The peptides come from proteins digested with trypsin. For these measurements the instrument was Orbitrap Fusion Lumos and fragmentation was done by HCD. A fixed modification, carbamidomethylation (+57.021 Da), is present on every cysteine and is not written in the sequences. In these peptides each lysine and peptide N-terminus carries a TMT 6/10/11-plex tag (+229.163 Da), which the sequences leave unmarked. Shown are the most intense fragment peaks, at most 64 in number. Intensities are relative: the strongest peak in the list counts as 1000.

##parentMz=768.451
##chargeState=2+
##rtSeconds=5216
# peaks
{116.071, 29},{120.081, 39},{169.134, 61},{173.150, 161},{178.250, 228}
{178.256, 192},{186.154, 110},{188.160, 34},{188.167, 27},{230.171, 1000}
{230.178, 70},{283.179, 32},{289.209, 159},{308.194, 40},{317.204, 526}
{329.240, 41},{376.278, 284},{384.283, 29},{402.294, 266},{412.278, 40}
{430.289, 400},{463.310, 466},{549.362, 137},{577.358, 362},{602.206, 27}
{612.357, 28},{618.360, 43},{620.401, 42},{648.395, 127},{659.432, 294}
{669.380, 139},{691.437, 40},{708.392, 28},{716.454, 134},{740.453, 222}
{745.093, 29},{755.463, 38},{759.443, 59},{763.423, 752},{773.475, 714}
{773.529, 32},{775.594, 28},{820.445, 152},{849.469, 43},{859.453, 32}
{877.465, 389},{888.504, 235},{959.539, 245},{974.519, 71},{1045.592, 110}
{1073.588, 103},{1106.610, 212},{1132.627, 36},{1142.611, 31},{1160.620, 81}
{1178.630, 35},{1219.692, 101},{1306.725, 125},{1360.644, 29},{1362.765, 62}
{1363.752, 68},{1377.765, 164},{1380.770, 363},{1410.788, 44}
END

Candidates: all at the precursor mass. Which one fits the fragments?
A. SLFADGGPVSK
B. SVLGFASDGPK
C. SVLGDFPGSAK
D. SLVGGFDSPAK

Option A: SLFADGGPVSK.

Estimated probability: 99%
Assignments: {"120.08": "immonium F", "230.17": "tag ion", "289.21": "a1", "317.20": "b1", "376.28": "y1", "402.29": "a2", "412.28": "b2-H2O", "430.29": "b2", "463.31": "y2", "549.36": "a3", "577.36": "b3", "620.40": "a4", "648.40": "b4", "659.43": "y4", "716.45": "y5", "755.46": "y6-H2O", "759.44": "p-H2O^2+", "763.42": "b5", "773.48": "y6", "820.45": "b6", "849.47": "a7", "859.45": "b7-H2O", "877.47": "b7", "888.50": "y7", "959.54": "y8", "974.52": "b8", "1045.59": "a9", "1073.59": "b9", "1106.61": "y9", "1132.63": "a10", "1142.61": "b10-H2O", "1160.62": "b10", "1219.69": "y10"}